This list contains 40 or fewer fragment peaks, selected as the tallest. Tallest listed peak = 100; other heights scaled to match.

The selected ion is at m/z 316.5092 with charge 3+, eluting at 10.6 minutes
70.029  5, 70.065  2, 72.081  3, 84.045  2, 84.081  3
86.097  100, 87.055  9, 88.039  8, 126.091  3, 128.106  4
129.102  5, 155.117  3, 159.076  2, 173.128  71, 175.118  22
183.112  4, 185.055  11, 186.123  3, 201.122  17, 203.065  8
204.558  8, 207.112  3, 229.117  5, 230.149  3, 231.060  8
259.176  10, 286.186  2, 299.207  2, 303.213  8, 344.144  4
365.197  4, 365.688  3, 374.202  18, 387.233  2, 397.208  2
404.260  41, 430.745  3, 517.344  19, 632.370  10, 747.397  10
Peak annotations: 84.081 imm. K-NH3, 86.097 imm. L/I, 88.039 imm. D, 173.128 a2, 175.118 y1, 183.112 b2-H2O, 201.122 b2, 203.065 internal-N[Deamidated]D-CO, 229.117 internal-LN[Deamidated], 230.149 internal-TK, 231.060 internal-N[Deamidated]D, 259.176 y4 2+, 286.186 y2-NH3, 303.213 y2, 344.144 internal-LN[Deamidated]D, 365.197 y6-H2O 2+, 365.688 y6-NH3 2+, 374.202 y6 2+, 387.233 y3-NH3, 404.260 y3, 430.745 y7 2+, 517.344 y4, 632.370 y5, 747.397 y6
Matches:
#1 SLN[Deamidated]DITKR [high]
Mods: deamidation on N3
Theoretical neutral mass: 946.5084 Da
Error: -2.7 ppm
Bonds covered: 7 of 7
Protein: ATP synthase peripheral stalk subunit OSCP, mitochondrial (Atp5po, Q9DB20)
Residues whose order the peaks leave open: none

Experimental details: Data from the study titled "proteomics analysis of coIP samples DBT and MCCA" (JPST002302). Sample organism: Mus musculus. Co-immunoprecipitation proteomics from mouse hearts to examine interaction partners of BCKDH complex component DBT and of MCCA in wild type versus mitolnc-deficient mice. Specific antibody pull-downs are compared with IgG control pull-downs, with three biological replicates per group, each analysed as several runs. Protease used: trypsin. MS2 spectra: HCD, acquired on Q Exactive.